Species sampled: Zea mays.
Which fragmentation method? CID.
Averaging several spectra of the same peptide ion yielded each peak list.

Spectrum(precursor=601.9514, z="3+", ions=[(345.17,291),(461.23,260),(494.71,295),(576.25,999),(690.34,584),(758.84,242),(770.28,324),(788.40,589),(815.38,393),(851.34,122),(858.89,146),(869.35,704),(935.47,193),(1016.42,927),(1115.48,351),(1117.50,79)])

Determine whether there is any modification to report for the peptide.
Yes, the peptide bears deamidation on N4.

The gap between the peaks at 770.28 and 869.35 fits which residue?
It works out to 99.07, which fits valine (V) (residue mass 99.07).

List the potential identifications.
SSLN(deam)HDDVFVLDAENK (99%)

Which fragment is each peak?
345.17 y6^2, 461.23 y4, 576.25 y5, 758.84 y13^2, 770.28 b7, 788.40 y7, 815.38 y14^2, 851.34 b8-H2O, 858.89 y15^2, 869.35 b8, 935.47 y8, 1016.42 b9, 1115.48 b10

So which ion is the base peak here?
The m/z 576.25 peak is y5, meaning the last 5 residues (DAENK), charge 1+.

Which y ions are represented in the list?
y4, y5, y6, y7, y8, y13, y14 and y15.